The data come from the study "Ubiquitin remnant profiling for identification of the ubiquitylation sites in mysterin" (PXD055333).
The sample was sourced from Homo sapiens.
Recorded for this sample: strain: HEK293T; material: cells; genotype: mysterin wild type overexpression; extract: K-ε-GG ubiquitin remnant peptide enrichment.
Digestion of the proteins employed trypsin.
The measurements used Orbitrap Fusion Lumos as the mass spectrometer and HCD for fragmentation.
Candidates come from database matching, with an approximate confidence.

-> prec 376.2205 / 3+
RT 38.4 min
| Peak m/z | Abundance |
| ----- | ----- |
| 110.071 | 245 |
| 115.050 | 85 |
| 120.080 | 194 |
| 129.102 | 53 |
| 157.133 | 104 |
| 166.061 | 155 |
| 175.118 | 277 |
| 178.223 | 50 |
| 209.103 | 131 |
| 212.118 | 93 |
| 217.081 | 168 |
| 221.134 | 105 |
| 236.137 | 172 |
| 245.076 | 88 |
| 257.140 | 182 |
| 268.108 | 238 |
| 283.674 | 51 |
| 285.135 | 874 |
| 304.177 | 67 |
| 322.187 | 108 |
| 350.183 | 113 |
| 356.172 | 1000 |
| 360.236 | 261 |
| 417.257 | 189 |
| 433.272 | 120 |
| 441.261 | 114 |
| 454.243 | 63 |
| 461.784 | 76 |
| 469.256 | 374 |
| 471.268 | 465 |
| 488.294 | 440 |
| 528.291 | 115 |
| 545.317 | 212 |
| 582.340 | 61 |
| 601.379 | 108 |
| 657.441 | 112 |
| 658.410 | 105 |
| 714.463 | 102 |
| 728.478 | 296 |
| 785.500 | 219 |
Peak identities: imm. H 110.071, imm. F 120.080, y1 175.118, internal-HA 209.103, a2 257.140, b2 285.135, internal-HAL 322.187, b3 356.172, y2 417.257, a4 441.261, b4 469.256, y3-NH3 528.291, y3 545.317, b5 582.340
Putative peptide: FHALIQK[+114.0429]R
Conf.: 0.99
Could also be: none
Modifications: a diglycine remnant of ubiquitin on K7; Explained intensity: 51%